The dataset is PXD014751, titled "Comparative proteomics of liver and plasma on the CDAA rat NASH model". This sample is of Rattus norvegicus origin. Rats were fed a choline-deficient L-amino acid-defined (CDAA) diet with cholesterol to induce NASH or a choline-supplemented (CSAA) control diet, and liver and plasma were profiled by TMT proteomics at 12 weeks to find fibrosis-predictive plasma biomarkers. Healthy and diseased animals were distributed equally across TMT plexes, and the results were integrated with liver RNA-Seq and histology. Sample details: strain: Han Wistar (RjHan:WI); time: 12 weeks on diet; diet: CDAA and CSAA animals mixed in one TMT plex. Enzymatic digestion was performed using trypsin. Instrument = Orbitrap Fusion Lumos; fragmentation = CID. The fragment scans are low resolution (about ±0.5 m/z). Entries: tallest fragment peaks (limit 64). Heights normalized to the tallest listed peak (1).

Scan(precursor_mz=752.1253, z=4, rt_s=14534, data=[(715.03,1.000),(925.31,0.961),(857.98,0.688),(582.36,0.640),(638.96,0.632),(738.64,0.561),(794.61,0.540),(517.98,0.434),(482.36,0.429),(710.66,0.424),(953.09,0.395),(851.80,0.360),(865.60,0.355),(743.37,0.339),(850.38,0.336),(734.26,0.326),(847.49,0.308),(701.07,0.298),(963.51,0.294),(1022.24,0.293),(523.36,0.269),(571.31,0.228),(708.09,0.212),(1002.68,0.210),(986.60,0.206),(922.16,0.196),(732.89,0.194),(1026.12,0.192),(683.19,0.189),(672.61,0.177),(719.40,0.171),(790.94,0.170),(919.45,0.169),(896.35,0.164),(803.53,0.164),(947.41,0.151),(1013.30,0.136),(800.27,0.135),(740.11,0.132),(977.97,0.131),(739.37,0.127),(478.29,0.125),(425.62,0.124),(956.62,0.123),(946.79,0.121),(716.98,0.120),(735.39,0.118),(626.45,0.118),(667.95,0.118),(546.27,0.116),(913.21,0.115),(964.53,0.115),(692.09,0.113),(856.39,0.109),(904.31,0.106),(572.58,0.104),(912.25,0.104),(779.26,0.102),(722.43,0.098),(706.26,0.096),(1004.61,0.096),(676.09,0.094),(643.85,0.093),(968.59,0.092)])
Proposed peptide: [+229.1629]-TAFDDAIAELDTLNEDSYK[+229.1629]DSTL (90%)
Chemical formula: C125[13C]8H207N27[15N]2O49 | Monoisotopic mass: 3004.4807 Da | Mass error: -2.8 ppm | Bond coverage: 9 of 22 | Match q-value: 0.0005 | Precursor neutral mass: 3004.472 Da | Peptide ends: one end was not made by the enzyme | Order not fixed by the main ion series: T1-D5, D11-L13, N14-E15, D16-S17, Y18-L23
Identified fragments:
b5: 779.26
b13-H2O++: 794.61
b13++: 803.53
b6: 850.38
y13++: 865.60
y14++: 922.16
b15++: 925.31
b7: 963.51
b7 13C: 964.53
y15++: 986.60
y16++: 1022.24
b17++: 1026.12